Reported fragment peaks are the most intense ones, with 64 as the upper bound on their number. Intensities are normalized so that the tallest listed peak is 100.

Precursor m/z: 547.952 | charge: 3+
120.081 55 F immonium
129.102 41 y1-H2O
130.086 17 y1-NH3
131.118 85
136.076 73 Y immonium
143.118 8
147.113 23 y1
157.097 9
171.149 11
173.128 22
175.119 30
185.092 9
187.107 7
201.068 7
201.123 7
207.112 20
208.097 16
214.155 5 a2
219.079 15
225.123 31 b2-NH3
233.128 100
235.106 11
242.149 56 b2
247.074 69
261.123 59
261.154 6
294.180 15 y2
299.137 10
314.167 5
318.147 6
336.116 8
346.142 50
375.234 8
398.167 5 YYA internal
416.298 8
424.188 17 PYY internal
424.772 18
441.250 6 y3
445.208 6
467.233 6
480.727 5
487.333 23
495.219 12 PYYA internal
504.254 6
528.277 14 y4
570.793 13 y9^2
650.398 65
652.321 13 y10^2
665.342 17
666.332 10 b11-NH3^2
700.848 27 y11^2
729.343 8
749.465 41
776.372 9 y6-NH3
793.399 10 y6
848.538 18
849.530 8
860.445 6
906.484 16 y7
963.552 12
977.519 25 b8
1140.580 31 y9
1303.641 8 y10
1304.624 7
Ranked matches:
  IQPYYALQHSFFK [99%]
From protein: Dual specificity tyrosine-phosphorylation-regulated kinase 1A (DYRK1A, Q13627); Residues: 468-480; Order taken from the database: I1-Q2, Y5-A6

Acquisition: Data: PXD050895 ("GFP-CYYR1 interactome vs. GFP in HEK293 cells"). The sample derives from Homo sapiens. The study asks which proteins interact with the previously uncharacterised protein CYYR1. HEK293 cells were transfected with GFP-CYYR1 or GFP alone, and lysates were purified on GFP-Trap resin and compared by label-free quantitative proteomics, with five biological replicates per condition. The sample: strain: HEK293; material: cell lysate; extract: GFP-Trap affinity pull-down. The protein sample was treated with trypsin for digestion. Which instrument and fragmentation? Q Exactive HF-X and HCD.